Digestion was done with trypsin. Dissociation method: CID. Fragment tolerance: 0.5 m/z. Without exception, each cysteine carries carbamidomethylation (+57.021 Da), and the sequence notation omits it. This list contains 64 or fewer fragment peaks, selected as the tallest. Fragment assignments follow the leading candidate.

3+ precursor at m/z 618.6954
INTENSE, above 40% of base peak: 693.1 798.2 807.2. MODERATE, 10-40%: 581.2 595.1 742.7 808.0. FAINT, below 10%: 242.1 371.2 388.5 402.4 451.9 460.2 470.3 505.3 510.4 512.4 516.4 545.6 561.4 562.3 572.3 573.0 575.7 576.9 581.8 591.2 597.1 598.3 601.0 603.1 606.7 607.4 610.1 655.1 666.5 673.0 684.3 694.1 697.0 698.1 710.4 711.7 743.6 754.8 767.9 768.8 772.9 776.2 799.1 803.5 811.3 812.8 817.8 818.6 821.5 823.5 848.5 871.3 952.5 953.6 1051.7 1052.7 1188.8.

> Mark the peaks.
807.2 = y14^2, 693.1 = y12^2, 798.2 = y14-H2O^2, 742.7 = y13^2, 581.2 = y15^3, 595.1 = y10^2, 952.5 = y8, 451.9 = b8^2, 242.1 = b2, 823.5 = y7, 871.3 = y15^2, 516.4 = b9^2, 1051.7 = y9, 371.2 = b3, 573.0 = b10^2, 710.4 = y6, 953.6 = y8 13C, 1052.7 = y9 13C, 470.3 = b4, 673.0 = b12^2, 803.5 = b7

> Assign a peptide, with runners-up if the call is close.
LKEVPVHVELISYISK 99%

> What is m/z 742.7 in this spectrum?
m/z 742.7 is y13^2: the last 13 residues (VPVHVELISYISK), charge 2+.

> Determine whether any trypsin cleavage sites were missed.
The number of missed sites is 1: after K2.

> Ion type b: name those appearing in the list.
b2, b3, b4, b7, b8, b9, b10 and b12.